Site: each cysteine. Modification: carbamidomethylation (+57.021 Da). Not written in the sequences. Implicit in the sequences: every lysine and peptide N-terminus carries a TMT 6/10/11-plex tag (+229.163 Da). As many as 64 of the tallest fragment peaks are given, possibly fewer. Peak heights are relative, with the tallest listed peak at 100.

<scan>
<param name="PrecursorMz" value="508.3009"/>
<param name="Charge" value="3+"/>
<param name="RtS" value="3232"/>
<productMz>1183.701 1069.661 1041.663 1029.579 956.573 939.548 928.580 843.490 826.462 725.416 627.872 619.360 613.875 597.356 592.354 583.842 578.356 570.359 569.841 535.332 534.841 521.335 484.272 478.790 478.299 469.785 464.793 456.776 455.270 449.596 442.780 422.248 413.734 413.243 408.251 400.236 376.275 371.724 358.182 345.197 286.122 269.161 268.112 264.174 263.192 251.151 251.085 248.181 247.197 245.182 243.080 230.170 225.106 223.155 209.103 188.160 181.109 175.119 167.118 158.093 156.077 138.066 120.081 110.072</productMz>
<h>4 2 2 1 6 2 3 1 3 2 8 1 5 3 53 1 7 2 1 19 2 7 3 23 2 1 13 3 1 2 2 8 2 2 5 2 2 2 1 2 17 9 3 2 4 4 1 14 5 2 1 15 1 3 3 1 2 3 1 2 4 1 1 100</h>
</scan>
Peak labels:
  110.072 Imm-H
  592.354 b8++
  478.790 b6++
  535.332 b7++
  230.170 whole tag
  269.161 y2
  422.248 b5++
  627.872 b9++
  956.573 b6
  251.151 b2++
  1183.701 b8
  597.356 b3-NH3
  928.580 a6
  484.272 b2-NH3
  209.103 int AH
  826.462 b5-NH3
  1069.661 b7
  345.197 b1
  181.109 int AH-CO
  413.243 b5-H2O++
  725.416 b4-NH3
  939.548 b6-NH3
  371.724 b4++
  413.734 b5-NH3++
  1041.663 a7
  583.842 b8-NH3++
  469.785 b6-H2O++
  843.490 b5
  619.360 b9-NH3++
Candidates, best first:
1. DRIQTLINAHL - 0.99
Chemical formula: C64[13C]4H116N19[15N]O19
Calculated mass: 1521.8830 Da
Cleavages seen: 8 of 10
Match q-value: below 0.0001
Residues the ladder does not order: I3-Q4, H10-L11

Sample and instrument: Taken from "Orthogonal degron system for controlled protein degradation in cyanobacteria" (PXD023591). Derived from Synechococcus elongatus PCC 7942 = FACHB-805. The sample: strain: PCC 7942; method: TMT labelling, nanoLC-MS/MS Q Exactive HF-X, HCD DDA; mixed conditions: uninduced, 2 h induced, 4 h induced degron system (3 replicates each). Proteolysis: trypsin.